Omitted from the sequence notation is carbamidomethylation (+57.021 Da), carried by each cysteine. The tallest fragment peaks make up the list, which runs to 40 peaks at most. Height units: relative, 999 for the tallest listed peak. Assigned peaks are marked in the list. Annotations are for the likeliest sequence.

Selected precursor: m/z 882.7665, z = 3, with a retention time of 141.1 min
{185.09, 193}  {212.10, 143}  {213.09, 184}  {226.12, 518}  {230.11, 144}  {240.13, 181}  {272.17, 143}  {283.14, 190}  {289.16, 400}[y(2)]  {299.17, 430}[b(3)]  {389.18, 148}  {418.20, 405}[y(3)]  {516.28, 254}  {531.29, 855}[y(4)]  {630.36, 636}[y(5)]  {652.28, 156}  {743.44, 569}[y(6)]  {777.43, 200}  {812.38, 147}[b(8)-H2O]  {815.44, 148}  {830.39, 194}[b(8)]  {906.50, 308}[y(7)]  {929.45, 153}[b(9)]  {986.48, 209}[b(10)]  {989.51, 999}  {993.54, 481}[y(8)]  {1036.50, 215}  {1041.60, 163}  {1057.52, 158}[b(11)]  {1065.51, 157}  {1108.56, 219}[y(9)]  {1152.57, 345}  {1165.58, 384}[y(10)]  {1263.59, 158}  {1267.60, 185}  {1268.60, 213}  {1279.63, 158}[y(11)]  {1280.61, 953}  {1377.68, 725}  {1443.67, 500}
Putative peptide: AVQLDSSEVGAFYNGDSYLVLENR [90%]
PTMs: none
Calculated monoisotopic mass: 2645.2609 Da
Mass error: +6.3 ppm
Protein's organism: Sparus aurata
Order not fixed by the main ion series: A1-Q3, L4-E8, F12-Y13, N23-R24

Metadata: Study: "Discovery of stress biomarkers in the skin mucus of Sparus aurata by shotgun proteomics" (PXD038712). The sample comes from Sparus aurata. The sample: material: skin mucus; treatment: hypoxia. The proteins were cleaved with trypsin. The measurements were made on Q Exactive.